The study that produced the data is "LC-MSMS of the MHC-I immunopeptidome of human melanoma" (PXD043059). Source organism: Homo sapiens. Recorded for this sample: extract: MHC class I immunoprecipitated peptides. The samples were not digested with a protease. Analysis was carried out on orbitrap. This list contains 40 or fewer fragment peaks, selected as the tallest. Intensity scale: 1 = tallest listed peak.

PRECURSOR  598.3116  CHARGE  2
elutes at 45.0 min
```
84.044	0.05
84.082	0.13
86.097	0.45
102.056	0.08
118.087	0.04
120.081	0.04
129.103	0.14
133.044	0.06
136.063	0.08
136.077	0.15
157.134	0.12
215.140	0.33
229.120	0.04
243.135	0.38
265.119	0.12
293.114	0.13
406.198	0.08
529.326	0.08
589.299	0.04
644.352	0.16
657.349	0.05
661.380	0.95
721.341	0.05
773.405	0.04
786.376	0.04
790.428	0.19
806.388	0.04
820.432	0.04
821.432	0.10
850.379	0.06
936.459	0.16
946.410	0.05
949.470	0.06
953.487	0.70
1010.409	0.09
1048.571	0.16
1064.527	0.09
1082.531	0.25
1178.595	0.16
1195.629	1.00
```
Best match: IEYEPFRKN
Assignment confidence: near certain, 99%
Mods: none | Formula: C55H82N14O16 | Mass error: +4.4 ppm | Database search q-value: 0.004 | Species: Homo sapiens | Precursor neutral mass: 1194.609 Da | Residues whose order the peaks leave open: P5-N9
Annotation:
E-H2O immonium	84.044
K-NH3 immonium	84.082
L/I immonium	86.097
E immonium	102.056
F immonium	120.081
Y immonium	136.077
a2	215.140
b2	243.135
int EY-CO	265.119
int EY	293.114
b3	406.198
int PFRK	529.326
y5-NH3	644.352
y5	661.380
y6-NH3	773.405
y6	790.428
y7-NH3	936.459
y7	953.487
y8-H2O	1064.527
y8	1082.531